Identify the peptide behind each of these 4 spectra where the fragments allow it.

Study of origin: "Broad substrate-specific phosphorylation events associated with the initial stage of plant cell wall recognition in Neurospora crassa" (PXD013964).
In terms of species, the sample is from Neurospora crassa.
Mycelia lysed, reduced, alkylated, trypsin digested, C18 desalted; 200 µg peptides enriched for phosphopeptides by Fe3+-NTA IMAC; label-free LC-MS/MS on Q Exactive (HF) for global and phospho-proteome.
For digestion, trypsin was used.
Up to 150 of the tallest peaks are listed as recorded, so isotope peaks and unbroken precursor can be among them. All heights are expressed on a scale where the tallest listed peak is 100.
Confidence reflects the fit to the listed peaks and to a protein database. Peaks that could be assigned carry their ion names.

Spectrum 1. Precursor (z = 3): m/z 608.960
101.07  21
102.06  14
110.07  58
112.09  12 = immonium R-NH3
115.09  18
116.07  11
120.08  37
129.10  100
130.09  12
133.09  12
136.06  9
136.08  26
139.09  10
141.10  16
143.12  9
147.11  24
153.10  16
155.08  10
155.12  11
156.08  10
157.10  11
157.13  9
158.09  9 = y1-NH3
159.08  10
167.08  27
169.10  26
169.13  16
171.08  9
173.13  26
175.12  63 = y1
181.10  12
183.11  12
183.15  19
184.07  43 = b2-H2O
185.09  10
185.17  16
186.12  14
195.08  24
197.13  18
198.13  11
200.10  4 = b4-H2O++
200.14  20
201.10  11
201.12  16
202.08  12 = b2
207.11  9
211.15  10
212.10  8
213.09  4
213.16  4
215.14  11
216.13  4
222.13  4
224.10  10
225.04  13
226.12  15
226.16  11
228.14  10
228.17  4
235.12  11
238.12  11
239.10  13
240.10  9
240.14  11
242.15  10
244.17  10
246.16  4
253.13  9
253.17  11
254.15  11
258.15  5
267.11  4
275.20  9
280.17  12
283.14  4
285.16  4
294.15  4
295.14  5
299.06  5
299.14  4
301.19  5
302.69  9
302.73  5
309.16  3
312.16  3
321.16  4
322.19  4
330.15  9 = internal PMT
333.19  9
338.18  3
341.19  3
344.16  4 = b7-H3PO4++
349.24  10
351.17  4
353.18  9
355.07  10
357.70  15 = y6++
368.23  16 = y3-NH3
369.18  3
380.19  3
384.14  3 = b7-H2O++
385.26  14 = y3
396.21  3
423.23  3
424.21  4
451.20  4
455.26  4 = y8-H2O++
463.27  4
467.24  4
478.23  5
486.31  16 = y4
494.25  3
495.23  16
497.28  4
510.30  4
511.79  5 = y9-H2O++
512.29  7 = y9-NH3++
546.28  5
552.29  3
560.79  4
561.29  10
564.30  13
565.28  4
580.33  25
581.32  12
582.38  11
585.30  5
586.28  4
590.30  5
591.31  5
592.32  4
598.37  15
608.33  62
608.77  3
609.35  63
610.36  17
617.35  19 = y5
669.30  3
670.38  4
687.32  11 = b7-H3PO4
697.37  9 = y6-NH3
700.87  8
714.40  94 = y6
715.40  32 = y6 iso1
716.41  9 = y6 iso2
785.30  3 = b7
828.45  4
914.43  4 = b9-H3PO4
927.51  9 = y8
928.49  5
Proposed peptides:
1. SNSKSNS(+79.97)INVPMTPIR: tentative, 40%
2. SNSKS(+79.97)NSINVPMTPIR: doubtful, 30%
3. SNS(+79.97)KSNSINVPMTPIR: doubtful, 20%
4. S(+79.97)NSKSNSINVPMTPIR: doubtful, 10%
The peaks do not settle the modification site.

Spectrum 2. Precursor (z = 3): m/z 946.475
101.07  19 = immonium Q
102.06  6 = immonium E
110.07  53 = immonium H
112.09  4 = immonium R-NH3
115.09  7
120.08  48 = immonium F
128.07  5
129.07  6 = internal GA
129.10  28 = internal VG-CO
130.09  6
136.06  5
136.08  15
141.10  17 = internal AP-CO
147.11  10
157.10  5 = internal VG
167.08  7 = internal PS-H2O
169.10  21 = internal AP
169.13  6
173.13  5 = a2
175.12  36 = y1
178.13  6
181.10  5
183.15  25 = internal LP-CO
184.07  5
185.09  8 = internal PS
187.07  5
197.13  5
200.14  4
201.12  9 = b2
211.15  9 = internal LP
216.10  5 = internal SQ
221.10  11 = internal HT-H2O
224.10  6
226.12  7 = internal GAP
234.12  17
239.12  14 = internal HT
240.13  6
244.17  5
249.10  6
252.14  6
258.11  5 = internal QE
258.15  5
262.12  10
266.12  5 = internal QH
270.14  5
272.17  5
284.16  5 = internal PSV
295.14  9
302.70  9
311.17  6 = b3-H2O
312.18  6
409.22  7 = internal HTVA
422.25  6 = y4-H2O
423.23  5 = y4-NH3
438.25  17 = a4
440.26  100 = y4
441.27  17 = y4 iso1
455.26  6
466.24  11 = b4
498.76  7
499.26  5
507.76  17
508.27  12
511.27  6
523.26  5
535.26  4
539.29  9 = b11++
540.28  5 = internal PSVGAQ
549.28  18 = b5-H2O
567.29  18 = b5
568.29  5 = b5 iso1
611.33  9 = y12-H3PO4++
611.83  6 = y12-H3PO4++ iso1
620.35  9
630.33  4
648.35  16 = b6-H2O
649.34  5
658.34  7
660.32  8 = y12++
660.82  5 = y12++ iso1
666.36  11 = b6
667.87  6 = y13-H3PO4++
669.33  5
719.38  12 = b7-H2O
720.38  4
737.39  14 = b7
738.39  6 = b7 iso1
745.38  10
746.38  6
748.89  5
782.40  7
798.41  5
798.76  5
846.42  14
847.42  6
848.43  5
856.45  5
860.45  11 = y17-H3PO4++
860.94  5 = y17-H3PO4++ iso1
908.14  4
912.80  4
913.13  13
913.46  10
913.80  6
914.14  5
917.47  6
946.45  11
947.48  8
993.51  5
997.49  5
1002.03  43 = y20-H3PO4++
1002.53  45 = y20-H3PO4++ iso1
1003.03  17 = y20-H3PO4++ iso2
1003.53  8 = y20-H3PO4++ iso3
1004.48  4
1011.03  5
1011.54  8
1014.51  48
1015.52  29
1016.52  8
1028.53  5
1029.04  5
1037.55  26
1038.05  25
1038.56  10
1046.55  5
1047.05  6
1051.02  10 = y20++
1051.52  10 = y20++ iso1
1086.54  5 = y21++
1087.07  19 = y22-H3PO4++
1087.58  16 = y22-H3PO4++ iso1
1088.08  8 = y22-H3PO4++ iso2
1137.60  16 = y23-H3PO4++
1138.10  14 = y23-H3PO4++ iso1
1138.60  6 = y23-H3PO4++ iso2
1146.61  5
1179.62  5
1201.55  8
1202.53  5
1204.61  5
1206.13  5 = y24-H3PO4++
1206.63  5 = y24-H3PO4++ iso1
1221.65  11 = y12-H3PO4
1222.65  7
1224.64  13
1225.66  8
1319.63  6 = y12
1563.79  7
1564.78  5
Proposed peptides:
1. LSQHTVAPSVGAQELPSFGAPRS(+79.97)PPAR: fairly confident, 95%
2. LSQHTVAPSVGAQELPS(+79.97)FGAPRSPPAR: doubtful, 5%
The peaks do not settle the modification site.
Modifications: phosphorylation on S23; Matched intensity: 58%

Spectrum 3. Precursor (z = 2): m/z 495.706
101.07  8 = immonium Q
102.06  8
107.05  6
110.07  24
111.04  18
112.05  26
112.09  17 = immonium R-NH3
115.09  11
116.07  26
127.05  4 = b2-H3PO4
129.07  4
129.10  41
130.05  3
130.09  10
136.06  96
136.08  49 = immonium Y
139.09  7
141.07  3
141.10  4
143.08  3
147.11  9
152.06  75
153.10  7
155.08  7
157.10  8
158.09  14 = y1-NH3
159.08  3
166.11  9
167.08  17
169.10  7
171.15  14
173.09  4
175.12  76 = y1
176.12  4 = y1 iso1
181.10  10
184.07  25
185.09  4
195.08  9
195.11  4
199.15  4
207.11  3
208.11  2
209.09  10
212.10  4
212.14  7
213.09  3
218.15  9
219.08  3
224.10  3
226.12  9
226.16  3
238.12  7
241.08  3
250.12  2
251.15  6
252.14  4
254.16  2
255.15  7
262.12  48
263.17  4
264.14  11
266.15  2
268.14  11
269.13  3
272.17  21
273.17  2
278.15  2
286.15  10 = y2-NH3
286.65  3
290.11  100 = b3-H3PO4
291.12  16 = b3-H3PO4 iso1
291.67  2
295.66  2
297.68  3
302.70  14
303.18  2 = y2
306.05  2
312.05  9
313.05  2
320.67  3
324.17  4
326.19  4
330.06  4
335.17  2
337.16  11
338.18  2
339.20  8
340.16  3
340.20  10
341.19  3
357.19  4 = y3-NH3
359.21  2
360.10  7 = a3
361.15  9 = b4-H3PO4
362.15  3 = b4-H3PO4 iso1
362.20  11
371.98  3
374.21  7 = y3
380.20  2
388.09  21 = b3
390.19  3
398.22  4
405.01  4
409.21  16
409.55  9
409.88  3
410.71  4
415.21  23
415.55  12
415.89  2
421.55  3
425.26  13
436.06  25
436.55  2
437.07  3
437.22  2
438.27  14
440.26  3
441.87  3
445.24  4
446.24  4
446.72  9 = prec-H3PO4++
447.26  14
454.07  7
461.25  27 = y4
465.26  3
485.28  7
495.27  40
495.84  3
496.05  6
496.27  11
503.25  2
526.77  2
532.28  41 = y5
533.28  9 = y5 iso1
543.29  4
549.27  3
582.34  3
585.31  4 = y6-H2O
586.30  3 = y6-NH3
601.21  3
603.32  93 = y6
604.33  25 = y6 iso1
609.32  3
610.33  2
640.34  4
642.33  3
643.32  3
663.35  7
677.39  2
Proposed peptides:
1. S(+79.97)GYAASAQR: confident, 99%
Modifications: phosphorylation on S1; Matched intensity: 34%

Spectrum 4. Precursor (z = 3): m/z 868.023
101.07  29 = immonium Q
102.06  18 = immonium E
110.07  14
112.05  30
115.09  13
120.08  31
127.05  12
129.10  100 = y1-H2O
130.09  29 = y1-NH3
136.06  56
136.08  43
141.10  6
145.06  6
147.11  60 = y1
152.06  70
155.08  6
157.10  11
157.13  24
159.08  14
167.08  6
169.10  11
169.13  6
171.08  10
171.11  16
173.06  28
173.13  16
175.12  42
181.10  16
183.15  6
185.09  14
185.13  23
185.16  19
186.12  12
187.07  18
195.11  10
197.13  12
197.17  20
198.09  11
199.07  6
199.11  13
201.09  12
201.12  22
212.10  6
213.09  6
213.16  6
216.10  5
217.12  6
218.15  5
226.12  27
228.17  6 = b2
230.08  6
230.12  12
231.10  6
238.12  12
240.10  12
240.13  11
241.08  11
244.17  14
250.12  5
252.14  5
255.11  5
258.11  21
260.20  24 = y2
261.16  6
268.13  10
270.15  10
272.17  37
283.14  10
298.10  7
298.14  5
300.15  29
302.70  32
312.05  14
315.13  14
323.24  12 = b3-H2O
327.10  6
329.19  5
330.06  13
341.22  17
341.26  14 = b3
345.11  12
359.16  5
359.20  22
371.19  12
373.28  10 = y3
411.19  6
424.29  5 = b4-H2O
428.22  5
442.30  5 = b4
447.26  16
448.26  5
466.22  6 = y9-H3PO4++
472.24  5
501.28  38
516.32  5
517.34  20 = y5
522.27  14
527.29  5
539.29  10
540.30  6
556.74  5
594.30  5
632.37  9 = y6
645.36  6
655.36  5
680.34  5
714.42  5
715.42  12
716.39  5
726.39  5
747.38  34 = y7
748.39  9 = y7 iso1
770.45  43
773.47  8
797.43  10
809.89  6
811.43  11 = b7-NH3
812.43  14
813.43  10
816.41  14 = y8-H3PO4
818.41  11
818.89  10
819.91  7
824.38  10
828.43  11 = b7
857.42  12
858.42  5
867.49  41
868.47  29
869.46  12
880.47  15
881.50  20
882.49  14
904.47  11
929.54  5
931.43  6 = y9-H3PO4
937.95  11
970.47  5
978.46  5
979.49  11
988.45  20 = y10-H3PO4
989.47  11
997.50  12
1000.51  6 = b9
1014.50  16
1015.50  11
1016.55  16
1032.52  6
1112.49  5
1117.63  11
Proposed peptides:
1. KVLTEQEGDGDGDGDGDS(+79.97)DDGSIIK: fairly confident, 85%
Modifications: phosphorylation on S18; Matched intensity: 21%